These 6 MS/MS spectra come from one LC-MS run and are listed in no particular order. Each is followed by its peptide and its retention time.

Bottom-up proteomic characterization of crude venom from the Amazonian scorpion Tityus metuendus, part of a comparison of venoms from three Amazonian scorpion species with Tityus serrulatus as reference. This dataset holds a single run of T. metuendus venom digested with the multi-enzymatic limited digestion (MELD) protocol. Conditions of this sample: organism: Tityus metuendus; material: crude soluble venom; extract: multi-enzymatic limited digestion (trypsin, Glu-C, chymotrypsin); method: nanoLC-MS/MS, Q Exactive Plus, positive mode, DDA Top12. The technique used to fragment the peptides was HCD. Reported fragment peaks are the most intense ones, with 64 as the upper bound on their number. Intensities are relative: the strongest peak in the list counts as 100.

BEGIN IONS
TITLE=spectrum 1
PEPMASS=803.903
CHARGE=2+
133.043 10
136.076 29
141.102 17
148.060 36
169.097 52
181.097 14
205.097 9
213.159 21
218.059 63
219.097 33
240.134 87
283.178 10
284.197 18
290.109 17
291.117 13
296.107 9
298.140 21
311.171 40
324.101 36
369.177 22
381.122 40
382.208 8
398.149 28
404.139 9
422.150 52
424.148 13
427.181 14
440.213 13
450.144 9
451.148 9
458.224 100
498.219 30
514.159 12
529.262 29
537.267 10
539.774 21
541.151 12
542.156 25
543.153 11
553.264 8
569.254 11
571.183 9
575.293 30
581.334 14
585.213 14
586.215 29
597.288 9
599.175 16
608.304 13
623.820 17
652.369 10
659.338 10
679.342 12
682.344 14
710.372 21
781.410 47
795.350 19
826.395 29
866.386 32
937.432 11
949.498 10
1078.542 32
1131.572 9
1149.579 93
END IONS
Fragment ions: 148.060 y1, 213.159 b2, 219.097 y2, 240.134 internal APA, 284.197 b3, 298.140 internal PAE, 311.171 internal APAA, 369.177 internal APAE, 427.181 internal PAEE, 440.213 y5-H2O, 458.224 y5, 498.219 internal PAEEA, 529.262 y6, 537.267 internal PAEAPA, 581.334 b6, 710.372 b7, 781.410 b8, 826.395 y9, 949.498 b10, 1078.542 b11, 1131.572 b12-H2O, 1149.579 b12
Potential peptides:
* VLAPAEEAPAEAPAAAE, 0.99
Recorded at 30.9 min

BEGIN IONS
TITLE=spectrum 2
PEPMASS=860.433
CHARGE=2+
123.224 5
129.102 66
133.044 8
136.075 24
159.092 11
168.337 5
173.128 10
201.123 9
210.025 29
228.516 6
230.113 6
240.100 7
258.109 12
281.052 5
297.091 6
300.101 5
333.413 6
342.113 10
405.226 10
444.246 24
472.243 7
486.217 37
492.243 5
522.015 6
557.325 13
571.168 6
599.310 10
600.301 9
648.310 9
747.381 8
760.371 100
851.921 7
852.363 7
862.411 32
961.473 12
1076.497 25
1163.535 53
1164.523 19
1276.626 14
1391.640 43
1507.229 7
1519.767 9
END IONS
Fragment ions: 173.128 a2, 201.123 b2, 405.226 y3, 444.246 b4, 472.243 y8-H2O^2, 557.325 b5, 648.310 y5, 747.381 y6, 760.371 y13^2, 851.921 parent-NH3^2, 862.411 y7, 961.473 y8, 1076.497 y9, 1163.535 y10, 1276.626 y11, 1391.640 y12
Potential peptides:
* SIKDLSDVDVQDMVR, 0.99
Recorded at 41.0 min

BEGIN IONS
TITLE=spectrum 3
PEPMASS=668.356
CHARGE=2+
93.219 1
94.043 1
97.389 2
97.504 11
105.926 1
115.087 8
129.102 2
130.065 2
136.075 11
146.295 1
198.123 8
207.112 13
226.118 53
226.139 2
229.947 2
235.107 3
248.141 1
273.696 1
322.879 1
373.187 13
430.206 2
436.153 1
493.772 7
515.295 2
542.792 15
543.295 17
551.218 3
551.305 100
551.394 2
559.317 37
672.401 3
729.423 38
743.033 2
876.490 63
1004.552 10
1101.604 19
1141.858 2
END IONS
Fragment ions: 136.075 immonium Y, 198.123 internal PQ-CO, 207.112 a2, 226.118 internal PQ, 235.107 b2, 373.187 internal PQF, 430.206 internal PQFG, 493.772 y9-H2O^2, 542.792 y10-NH3^2, 543.295 internal PQFGL, 551.305 y10^2, 559.317 y5, 672.401 y6, 729.423 y7, 876.490 y8, 1004.552 y9, 1101.604 y10
Potential peptides:
* AYPQFGLPVTSR, 0.99
Recorded at 42.3 min

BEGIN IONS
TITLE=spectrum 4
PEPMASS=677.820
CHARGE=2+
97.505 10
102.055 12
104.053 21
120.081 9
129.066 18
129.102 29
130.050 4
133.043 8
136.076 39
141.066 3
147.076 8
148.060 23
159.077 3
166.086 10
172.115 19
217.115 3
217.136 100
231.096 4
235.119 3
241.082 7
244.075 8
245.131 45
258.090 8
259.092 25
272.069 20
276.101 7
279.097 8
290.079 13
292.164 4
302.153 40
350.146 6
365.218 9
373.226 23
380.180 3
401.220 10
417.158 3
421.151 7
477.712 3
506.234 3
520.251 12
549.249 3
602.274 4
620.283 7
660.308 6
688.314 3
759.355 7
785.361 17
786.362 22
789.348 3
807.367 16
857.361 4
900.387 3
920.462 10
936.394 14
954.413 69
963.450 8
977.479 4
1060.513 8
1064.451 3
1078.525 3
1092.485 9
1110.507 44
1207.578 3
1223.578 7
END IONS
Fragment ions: 102.055 immonium E, 104.053 immonium M, 130.050 y1-H2O, 141.066 internal GT-H2O, 148.060 y1, 159.077 internal GT, 217.136 a2, 231.096 internal TE, 235.119 internal PH, 245.131 b2, 259.092 y2-H2O, 302.153 b3, 350.146 internal PHD, 373.226 a4, 401.220 b4, 417.158 y4-H2O, 477.712 y9^2, 520.251 internal PHDGI, 807.367 b8, 857.361 y8, 920.462 b9, 936.394 y9-H2O, 954.413 y9, 977.479 b10, 1060.513 b11-H2O, 1078.525 b11, 1092.485 y11-H2O, 1110.507 y11, 1207.578 b12, 1223.578 y12
Potential peptides:
* MLGVPHDGIGTEE, 0.99
Recorded at 33.2 min

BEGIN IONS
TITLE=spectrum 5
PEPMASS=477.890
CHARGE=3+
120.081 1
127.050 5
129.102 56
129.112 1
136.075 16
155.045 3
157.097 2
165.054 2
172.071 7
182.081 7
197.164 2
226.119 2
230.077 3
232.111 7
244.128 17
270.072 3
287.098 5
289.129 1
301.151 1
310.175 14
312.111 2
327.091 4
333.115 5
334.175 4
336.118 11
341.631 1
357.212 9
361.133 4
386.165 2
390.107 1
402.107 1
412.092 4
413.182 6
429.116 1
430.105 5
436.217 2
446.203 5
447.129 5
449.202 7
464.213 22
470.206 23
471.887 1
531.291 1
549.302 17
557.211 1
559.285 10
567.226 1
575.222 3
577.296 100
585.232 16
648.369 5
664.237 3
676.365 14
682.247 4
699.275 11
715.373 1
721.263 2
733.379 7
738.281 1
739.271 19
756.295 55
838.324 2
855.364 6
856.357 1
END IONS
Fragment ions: 129.102 internal VG-CO, 136.075 immonium Y, 157.097 internal VG, 172.071 internal GN, 182.081 y1, 226.119 b2-H2O, 230.077 internal ND, 232.111 internal CK, 244.128 b2, 287.098 internal GND, 301.151 b3, 310.175 y2, 334.175 internal GYL, 336.118 internal DGY, 341.631 y6-NH3^2, 386.165 internal VGND, 390.107 internal NDGC, 413.182 y3, 436.217 a4, 446.203 b4-H2O, 449.202 internal DGYL, 464.213 b4, 470.206 y4, 471.887 parent-H2O^3, 549.302 a5, 559.285 b5-H2O, 567.226 y5-H2O, 577.296 b5, 585.232 y5, 648.369 a6, 676.365 b6, 682.247 y6-NH3, 699.275 y6, 715.373 b7-H2O, 733.379 b7, 738.281 y7-H2O, 739.271 y7-NH3, 756.295 y7, 855.364 y8
Potential peptides:
* KDGYLVGNDGCKY, 0.99
Recorded at 26.1 min

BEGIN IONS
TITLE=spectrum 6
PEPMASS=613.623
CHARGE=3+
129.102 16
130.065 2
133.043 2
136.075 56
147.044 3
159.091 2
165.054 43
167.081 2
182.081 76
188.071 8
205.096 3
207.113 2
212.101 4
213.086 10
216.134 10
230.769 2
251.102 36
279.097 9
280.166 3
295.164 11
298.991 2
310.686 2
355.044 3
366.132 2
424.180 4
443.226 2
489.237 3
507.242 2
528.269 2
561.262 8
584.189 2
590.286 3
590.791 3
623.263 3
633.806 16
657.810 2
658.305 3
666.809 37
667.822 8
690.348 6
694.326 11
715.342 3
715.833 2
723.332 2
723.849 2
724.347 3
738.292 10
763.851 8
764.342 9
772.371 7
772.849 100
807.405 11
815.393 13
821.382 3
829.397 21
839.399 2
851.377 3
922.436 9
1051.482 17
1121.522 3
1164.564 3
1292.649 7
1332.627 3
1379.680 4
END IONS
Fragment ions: 136.075 immonium Y, 182.081 y1, 212.101 internal PN, 213.086 internal PD, 216.134 internal SK, 251.102 a2, 279.097 b2, 295.164 y2, 366.132 b3, 424.180 internal PNPD, 489.237 y4-H2O, 507.242 y4, 561.262 b9^2, 623.263 b5, 657.810 b11-H2O^2, 658.305 b11-NH3^2, 666.809 b11^2, 715.342 b12^2, 738.292 b6, 763.851 b13-H2O^2, 764.342 b13-NH3^2, 772.371 y13-NH3^2, 772.849 b13^2, 829.397 b14^2, 851.377 b7, 1121.522 b9, 1332.627 b11
Potential peptides:
* DYSKEDINRPNPDLY, 0.99
Recorded at 30.4 min